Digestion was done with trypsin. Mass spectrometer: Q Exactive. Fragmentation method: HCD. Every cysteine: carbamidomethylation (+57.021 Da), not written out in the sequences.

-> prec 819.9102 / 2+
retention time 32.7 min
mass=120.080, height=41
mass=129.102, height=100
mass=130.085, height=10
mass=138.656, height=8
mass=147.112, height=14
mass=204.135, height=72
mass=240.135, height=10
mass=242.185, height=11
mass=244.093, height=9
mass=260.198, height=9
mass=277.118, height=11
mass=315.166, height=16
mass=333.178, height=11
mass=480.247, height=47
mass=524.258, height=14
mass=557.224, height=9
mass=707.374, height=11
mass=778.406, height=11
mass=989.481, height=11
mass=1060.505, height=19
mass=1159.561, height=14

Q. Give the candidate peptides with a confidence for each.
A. KLENNDFAGAVFEGK
Posterior probability: 0.99
Competing matches: n/a

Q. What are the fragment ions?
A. 129.102 (y1-H2O), 204.135 (y2), 480.247 (y4), 120.080 (imm. F), 1060.505 (b10), 315.166 (y3-H2O), 147.112 (y1), 1159.561 (b11), 242.185 (b2), 989.481 (b9), 277.118 (internal-FE), 778.406 (y8), 333.178 (y3), 707.374 (y7), 130.085 (y1-NH3), 244.093 (internal-EN)

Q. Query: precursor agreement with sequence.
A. The mass error is +0.6 ppm, as the calculated m/z is 819.9097.

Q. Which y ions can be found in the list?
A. y1, y2, y3, y4, y7 and y8.

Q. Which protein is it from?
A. Large ribosomal subunit protein uL10c (RPL10, Q9FY50), residues 144 to 158 (not unique: other genes encoding it, 1).

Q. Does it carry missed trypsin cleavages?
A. Cleavage was missed after K1, for a total of 1.